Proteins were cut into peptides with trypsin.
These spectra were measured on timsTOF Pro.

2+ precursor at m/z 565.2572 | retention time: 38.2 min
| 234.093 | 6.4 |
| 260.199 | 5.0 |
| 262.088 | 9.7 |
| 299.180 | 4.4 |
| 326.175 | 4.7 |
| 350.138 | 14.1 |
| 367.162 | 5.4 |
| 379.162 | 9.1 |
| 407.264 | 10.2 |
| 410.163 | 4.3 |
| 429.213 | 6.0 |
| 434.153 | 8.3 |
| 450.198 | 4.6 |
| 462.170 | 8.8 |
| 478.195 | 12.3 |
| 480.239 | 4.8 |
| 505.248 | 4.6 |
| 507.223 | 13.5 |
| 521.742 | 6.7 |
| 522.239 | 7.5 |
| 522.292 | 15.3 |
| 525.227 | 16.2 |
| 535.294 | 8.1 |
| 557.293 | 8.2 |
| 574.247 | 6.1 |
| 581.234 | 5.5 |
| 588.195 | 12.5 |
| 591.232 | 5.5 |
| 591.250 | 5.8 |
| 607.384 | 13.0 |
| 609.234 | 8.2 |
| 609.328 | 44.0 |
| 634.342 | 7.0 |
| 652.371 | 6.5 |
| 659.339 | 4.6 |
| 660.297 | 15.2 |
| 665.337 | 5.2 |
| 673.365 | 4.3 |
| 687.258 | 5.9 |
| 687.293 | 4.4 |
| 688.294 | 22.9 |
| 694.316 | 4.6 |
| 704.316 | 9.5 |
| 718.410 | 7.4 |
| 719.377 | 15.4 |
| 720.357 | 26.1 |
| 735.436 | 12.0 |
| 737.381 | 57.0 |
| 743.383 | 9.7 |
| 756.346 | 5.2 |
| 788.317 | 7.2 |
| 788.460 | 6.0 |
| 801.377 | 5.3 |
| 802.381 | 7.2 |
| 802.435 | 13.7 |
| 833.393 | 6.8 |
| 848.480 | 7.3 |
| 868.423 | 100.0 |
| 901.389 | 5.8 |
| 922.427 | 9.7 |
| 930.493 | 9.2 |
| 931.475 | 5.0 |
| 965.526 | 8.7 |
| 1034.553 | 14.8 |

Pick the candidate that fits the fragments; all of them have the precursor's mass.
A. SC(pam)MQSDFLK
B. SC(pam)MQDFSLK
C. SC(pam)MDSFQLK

Result: A, SC(pam)MQSDFLK. Matches among the b and y ions: 8 for A, 6 for B and 5 for C.

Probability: 0.99
Annotation:
868.423	y7
737.381	y6
609.328	y5
720.357	y6-NH3
719.377	y6-H2O
522.292	y4
350.138	int. SDF
478.195	int. QSDF
407.264	y3
262.088	b2
434.153	int. C(pam)MQ
522.239	y8++ iso1
521.742	y8++
234.093	a2
260.199	y2